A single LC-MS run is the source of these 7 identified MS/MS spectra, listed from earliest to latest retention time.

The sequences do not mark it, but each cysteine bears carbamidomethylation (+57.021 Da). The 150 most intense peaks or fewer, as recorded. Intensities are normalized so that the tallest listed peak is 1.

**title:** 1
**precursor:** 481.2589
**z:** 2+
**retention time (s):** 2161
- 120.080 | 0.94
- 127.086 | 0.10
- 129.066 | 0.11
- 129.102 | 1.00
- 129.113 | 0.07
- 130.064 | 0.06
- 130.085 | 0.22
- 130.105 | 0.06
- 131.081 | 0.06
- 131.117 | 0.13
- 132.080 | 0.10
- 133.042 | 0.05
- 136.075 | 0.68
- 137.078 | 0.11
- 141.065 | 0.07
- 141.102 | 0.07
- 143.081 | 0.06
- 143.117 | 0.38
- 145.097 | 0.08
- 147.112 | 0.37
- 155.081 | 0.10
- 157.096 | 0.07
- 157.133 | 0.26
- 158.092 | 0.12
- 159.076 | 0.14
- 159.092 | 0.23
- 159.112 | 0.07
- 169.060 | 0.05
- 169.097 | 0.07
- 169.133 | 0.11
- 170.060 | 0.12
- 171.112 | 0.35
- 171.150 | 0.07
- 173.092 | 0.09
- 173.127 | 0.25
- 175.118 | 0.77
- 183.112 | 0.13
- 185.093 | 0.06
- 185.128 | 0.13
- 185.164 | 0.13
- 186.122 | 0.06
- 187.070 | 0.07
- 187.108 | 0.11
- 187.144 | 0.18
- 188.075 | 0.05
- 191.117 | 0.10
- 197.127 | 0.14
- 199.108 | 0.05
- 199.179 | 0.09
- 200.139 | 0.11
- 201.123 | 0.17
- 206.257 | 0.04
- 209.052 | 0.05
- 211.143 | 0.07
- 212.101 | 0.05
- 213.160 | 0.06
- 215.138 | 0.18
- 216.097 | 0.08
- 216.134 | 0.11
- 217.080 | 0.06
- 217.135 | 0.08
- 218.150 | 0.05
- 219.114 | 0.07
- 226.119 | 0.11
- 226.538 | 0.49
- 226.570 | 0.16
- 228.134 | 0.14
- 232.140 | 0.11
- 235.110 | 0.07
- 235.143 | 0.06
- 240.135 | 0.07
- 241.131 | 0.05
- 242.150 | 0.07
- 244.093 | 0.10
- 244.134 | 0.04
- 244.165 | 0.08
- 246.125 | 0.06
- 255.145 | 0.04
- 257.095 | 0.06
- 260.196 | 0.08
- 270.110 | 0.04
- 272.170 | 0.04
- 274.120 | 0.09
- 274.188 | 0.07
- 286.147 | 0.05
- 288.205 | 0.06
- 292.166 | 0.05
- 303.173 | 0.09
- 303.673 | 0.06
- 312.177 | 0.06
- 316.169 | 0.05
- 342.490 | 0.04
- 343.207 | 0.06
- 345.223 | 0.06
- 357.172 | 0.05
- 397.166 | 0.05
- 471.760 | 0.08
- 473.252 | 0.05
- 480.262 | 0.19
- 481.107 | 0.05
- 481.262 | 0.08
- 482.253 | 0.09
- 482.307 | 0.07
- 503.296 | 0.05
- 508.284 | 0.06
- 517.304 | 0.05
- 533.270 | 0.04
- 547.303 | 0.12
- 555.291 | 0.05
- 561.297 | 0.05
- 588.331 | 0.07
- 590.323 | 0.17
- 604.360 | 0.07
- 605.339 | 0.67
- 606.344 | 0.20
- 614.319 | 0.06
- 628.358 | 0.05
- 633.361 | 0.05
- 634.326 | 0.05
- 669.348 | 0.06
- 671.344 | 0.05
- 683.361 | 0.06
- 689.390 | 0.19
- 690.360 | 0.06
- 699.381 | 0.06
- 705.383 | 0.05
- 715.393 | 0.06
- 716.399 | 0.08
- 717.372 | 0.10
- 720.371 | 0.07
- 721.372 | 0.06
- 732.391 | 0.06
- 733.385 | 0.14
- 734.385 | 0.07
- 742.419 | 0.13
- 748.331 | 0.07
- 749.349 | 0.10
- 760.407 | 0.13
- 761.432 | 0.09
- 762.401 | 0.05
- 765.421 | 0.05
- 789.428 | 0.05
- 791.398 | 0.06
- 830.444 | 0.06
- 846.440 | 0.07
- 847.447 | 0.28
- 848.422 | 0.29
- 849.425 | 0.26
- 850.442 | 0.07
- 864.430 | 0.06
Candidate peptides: {"IGADPGYLR": 0.99}
Matched intensity: 25% | Neutral mass: 960.503 Da
Assigned peaks: 129.113 Imm-R, 136.075 Imm-Y, 137.078 Imm-Y+i, 143.117 a2, 158.092 y1-NH3, 171.112 b2, 175.118 y1, 242.150 b3, 244.093 internal-GAD, 288.205 y2, 303.173 y5²⁺, 303.673 y5²⁺+i, 357.172 b4, 508.284 y4, 605.339 y5, 606.344 y5+i, 720.371 y6, 721.372 y6+i, 791.398 y7, 848.422 y8, 849.425 y8+i

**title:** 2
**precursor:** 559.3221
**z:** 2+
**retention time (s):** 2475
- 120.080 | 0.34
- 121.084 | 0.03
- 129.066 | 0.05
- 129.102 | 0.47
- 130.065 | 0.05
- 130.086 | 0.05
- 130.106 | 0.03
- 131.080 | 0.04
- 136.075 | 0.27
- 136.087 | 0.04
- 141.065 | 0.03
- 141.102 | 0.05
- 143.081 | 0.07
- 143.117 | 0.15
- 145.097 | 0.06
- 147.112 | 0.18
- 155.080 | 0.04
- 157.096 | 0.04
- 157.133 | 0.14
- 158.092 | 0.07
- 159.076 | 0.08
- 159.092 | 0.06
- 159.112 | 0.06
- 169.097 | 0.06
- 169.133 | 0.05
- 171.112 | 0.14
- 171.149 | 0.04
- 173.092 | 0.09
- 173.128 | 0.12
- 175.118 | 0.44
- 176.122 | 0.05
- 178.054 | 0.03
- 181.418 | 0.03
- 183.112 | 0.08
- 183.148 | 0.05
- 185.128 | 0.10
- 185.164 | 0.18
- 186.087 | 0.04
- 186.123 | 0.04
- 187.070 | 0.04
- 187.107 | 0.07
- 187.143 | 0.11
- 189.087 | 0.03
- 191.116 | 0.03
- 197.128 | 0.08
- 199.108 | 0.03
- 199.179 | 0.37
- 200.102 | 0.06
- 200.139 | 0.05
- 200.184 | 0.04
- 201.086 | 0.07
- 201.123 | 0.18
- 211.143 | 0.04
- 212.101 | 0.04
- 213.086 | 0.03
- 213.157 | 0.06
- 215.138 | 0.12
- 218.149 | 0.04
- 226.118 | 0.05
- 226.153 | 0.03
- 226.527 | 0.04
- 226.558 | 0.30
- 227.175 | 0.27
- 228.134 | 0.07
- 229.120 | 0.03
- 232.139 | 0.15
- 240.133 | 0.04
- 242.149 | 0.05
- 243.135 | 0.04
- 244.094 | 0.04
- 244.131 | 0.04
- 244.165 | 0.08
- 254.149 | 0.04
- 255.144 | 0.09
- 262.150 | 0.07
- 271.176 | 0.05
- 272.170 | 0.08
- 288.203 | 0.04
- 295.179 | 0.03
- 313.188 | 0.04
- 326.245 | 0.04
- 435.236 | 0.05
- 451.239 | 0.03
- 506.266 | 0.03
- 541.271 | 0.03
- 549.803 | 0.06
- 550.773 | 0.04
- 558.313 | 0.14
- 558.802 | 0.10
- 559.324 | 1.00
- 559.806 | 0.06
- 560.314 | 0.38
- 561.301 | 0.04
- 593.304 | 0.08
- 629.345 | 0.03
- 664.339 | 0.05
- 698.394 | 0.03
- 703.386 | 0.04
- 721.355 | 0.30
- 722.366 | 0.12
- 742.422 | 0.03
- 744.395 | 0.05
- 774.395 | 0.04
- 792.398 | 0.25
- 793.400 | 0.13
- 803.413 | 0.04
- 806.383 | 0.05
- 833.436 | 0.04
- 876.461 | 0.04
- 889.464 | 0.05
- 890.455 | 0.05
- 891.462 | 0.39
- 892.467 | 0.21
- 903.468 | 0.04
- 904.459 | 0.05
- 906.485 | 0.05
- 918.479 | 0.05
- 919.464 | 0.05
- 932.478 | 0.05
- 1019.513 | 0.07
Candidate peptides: {"LVIAGASAYPR": 0.99}
Matched intensity: 29% | Neutral mass: 1116.630 Da
Assigned peaks: 136.075 Imm-Y, 158.092 y1-NH3, 175.118 y1, 176.122 y1+i, 185.164 a2, 200.102 internal-AGA, 213.157 b2, 242.149 internal-IAG, 255.144 y2-NH3, 272.170 y2, 313.188 internal-IAGA, 326.245 b3, 435.236 y3, 506.266 y4, 559.324 p²⁺, 593.304 y5, 664.339 y6, 721.355 y7, 774.395 y8-H2O, 792.398 y8, 793.400 y8+i

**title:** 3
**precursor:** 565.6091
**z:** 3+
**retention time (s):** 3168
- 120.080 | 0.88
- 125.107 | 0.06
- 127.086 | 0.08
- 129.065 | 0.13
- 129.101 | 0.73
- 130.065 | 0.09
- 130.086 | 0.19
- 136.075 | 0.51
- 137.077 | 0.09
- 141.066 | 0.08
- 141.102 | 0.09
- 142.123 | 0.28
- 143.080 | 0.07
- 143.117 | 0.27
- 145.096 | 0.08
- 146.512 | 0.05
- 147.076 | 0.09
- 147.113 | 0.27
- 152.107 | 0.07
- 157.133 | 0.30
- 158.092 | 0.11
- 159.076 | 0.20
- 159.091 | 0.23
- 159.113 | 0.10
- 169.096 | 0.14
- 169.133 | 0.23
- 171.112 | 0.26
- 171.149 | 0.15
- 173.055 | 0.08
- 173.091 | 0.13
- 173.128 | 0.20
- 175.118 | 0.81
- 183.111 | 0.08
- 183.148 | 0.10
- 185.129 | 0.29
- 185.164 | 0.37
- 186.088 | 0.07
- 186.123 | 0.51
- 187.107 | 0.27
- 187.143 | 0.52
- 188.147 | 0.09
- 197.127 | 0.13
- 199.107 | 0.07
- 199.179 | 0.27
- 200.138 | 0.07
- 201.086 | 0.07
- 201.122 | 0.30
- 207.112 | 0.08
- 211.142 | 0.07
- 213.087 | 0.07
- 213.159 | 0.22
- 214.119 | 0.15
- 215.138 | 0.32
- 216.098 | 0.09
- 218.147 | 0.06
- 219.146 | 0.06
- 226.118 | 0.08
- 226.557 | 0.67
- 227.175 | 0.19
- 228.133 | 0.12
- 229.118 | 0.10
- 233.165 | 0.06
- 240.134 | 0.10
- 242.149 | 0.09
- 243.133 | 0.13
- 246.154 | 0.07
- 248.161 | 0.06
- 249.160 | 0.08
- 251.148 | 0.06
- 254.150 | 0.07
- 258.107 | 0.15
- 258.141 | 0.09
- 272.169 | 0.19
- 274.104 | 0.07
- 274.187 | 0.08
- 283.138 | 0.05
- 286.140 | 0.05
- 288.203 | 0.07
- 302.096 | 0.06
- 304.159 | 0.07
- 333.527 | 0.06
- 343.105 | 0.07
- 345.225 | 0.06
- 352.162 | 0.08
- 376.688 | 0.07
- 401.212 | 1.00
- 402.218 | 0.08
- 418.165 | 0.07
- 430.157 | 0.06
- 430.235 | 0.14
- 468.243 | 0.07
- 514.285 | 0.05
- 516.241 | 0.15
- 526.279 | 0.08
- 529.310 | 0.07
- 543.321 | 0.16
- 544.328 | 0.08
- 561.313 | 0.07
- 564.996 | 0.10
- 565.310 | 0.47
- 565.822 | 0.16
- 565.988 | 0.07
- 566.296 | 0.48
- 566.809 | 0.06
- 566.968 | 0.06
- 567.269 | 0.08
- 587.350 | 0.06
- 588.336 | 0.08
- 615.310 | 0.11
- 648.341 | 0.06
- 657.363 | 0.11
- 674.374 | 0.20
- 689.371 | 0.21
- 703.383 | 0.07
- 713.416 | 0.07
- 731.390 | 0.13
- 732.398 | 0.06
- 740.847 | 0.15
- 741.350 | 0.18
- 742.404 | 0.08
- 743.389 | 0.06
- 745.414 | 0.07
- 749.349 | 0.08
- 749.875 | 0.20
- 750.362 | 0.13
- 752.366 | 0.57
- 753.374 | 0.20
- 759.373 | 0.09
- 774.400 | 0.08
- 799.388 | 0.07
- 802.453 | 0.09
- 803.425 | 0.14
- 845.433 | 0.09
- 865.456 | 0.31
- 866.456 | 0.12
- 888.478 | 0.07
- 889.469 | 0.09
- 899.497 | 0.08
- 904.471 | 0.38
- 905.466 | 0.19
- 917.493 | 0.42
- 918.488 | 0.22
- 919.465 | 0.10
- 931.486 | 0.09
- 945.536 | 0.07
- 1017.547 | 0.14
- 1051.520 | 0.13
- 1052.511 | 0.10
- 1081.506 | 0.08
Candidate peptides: {"LTGDEQWIHVDPER": 0.99}
Matched intensity: 24% | Neutral mass: 1693.805 Da
Assigned peaks: 158.092 y1-NH3, 159.091 Imm-W, 175.118 y1, 187.143 a2, 188.147 a2+i, 197.127 b2-H2O, 215.138 b2, 254.150 b3-H2O, 274.104 internal-TGD, 302.096 internal-GDE, 304.159 y2, 352.162 internal-HVD, 376.688 y6²⁺, 401.212 y3, 402.218 y3+i, 430.157 internal-GDEQ, 516.241 y4, 526.279 y8²⁺, 615.310 y5, 740.847 y12²⁺, 741.350 y12²⁺+i, 752.366 y6, 753.374 y6+i, 865.456 y7, 866.456 y7+i, 1051.520 y8

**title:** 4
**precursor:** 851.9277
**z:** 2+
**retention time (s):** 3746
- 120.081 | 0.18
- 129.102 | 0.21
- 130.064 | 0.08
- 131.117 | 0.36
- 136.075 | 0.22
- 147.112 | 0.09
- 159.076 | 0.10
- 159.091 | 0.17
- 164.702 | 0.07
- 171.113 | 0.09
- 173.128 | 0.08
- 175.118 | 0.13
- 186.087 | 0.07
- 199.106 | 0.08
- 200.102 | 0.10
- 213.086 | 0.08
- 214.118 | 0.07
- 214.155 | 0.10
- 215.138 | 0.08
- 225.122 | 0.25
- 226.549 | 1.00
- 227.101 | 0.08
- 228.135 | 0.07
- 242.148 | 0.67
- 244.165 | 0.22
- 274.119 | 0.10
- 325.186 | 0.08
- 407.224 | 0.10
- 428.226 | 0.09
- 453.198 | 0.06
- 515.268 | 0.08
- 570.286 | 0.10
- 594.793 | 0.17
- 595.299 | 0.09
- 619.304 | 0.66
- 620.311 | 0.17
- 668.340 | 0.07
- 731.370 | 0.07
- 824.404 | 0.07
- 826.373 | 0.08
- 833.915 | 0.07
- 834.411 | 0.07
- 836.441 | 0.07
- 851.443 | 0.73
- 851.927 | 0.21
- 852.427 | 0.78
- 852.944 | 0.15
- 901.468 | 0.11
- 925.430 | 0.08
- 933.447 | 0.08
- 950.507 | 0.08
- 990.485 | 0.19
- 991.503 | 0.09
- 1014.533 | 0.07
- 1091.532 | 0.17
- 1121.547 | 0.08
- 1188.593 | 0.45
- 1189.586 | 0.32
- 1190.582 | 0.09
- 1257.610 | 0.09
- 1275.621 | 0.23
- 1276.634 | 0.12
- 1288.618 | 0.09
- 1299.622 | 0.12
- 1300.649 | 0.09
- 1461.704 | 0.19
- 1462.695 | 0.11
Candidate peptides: {"LQWSPTGTNVPDYPK": 0.99}
Matched intensity: 50% | Neutral mass: 1701.841 Da
Assigned peaks: 129.102 y1-H2O, 136.075 Imm-Y, 147.112 y1, 159.076 internal-TG, 159.091 Imm-W, 171.113 internal-PT-CO, 199.106 internal-PT, 213.086 internal-PD, 214.118 internal-NV, 214.155 a2, 225.122 b2-NH3, 242.148 b2, 244.165 y2, 274.119 internal-WS, 407.224 y3, 428.226 b3, 515.268 b4, 570.286 internal-PTGTNV, 594.793 y11²⁺, 595.299 y11²⁺+i, 619.304 y5, 620.311 y5+i, 851.927 p²⁺, 933.447 y8, 990.485 y9, 1091.532 y10, 1188.593 y11, 1257.610 y12-H2O, 1275.621 y12, 1276.634 y12+i, 1461.704 y13, 1462.695 y13+i

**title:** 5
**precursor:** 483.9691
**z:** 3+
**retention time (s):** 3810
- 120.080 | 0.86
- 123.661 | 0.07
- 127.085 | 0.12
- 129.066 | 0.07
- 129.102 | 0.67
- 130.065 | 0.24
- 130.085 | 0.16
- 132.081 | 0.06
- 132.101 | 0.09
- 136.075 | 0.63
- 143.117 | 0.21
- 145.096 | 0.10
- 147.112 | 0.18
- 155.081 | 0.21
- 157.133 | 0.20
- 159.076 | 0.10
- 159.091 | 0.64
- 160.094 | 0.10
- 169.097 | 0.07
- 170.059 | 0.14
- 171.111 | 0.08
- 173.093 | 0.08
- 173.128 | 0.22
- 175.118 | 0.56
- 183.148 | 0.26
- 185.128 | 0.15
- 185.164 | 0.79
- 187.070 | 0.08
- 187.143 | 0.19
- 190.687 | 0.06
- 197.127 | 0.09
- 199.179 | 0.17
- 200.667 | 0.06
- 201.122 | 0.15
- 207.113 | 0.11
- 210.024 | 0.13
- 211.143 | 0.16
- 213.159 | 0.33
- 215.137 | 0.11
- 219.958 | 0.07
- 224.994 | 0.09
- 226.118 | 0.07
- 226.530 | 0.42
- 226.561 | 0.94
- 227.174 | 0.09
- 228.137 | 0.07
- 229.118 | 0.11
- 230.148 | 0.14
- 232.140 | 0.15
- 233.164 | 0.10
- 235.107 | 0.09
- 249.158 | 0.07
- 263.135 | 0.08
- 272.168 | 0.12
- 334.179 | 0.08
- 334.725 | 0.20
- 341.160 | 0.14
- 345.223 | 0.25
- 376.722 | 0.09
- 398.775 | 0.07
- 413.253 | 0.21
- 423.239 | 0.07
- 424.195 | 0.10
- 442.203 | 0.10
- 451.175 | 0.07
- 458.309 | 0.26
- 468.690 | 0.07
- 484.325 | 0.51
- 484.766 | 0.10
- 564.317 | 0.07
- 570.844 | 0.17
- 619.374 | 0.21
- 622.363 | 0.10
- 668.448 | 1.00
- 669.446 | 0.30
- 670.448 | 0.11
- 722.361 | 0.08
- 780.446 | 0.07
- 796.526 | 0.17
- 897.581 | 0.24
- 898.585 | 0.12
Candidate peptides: {"LVPGWTKPIIIGR": 0.99}
Matched intensity: 37% | Neutral mass: 1448.885 Da
Assigned peaks: 159.091 Imm-W, 160.094 Imm-W+i, 175.118 y1, 185.164 a2, 213.159 b2, 232.140 y2, 334.725 y6²⁺, 341.160 internal-PGW, 345.223 y3, 398.775 y7²⁺, 413.253 y11³⁺, 458.309 y4, 570.844 y10²⁺, 619.374 y11²⁺, 668.448 y6, 669.446 y6+i, 670.448 y6+2i, 796.526 y7, 897.581 y8, 898.585 y8+i

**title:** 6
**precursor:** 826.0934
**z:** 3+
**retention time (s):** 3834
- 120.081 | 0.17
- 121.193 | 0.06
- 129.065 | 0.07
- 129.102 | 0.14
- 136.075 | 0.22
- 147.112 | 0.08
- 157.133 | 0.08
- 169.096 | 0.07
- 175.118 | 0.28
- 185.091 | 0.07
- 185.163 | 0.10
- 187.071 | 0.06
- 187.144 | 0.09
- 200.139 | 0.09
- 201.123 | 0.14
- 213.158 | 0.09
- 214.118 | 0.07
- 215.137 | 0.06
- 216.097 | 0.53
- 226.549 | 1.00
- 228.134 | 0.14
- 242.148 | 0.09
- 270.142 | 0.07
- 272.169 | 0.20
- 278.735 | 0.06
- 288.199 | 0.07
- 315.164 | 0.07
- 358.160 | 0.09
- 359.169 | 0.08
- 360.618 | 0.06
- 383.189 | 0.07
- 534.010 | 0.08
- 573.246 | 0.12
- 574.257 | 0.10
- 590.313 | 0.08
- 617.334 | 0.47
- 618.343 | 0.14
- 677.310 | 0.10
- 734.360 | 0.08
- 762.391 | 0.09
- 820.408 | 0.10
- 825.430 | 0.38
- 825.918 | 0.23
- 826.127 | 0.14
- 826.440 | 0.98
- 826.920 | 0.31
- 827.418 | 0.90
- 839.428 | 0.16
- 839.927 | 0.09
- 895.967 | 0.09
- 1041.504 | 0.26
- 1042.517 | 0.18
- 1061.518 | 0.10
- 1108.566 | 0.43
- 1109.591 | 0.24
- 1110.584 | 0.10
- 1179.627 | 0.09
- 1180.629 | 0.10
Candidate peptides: {"SQVEEIIGQGQQAPSGHIPFTPR": 0.90}
Matched intensity: 33% | Neutral mass: 2475.258 Da
Assigned peaks: 120.081 Imm-F, 175.118 y1, 216.097 b2, 272.169 y2, 315.164 b3, 358.160 internal-VEE, 573.246 b5, 590.313 y11²⁺, 617.334 y5, 618.343 y5+i, 820.408 p-NH3³⁺, 839.428 y16²⁺, 839.927 y16²⁺+i, 895.967 y17²⁺, 1041.504 b10, 1108.566 y10, 1179.627 y11, 1180.629 y11+i

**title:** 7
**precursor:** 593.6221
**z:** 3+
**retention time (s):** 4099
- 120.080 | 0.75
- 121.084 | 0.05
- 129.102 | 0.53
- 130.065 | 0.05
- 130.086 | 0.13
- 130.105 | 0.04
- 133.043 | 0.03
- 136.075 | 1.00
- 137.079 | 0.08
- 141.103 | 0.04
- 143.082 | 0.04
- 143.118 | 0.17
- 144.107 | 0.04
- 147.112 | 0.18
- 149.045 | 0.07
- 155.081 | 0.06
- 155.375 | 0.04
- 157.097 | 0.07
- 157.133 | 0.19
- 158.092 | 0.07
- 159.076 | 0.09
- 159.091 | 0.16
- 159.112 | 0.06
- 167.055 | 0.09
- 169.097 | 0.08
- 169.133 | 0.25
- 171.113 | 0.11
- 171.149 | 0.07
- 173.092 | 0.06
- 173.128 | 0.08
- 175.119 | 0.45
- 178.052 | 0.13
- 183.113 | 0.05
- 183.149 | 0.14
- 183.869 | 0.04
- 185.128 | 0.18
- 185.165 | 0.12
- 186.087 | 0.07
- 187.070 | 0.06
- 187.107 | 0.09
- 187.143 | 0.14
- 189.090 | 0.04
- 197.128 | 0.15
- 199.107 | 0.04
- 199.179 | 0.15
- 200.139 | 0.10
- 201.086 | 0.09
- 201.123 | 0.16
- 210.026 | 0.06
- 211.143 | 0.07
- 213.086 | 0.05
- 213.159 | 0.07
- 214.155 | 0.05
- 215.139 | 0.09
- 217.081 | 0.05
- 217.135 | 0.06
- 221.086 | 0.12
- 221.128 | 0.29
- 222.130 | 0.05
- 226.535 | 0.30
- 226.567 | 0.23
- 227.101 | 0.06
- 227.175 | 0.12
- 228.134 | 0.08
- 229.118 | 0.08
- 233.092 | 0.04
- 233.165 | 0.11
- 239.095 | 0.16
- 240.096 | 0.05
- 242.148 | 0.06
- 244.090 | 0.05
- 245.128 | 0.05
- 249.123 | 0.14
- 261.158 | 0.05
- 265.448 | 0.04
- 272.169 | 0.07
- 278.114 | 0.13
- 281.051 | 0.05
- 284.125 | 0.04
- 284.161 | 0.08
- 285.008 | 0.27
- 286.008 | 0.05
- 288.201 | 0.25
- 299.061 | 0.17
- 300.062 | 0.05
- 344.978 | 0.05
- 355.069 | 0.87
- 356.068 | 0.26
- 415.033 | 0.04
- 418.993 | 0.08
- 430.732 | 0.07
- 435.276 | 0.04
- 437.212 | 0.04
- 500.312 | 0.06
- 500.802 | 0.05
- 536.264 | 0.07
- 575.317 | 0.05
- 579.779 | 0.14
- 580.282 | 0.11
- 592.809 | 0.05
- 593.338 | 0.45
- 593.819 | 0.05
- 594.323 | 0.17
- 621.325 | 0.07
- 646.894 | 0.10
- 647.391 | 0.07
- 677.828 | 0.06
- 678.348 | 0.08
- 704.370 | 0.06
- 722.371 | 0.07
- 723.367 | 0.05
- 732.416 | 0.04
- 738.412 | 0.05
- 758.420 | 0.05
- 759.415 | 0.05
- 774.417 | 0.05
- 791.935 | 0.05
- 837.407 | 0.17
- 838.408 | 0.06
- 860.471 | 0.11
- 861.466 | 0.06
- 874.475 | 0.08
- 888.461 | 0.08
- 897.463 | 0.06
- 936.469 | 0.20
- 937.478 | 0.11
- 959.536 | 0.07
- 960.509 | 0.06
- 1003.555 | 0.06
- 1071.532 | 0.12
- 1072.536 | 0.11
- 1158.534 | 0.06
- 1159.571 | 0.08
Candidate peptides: {"GGYFPVSPTDHFADLR": 0.90}
Matched intensity: 23% | Neutral mass: 1777.844 Da
Assigned peaks: 120.080 Imm-F, 121.084 Imm-F+i, 136.075 Imm-Y, 137.079 Imm-Y+i, 158.092 y1-NH3, 175.119 y1, 278.114 b3, 284.161 internal-PVS, 288.201 y2, 437.212 y7²⁺, 536.264 y9²⁺, 579.779 y10²⁺, 580.282 y10²⁺+i, 621.325 y5, 677.828 y12²⁺, 1071.532 y9, 1072.536 y9+i, 1158.534 b11

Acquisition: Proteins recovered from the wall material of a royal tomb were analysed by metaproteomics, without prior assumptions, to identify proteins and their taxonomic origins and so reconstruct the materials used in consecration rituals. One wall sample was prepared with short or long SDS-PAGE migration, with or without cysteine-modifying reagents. The peptides come from proteins digested with trypsin. Instrument for these spectra: Orbitrap Exploris 480.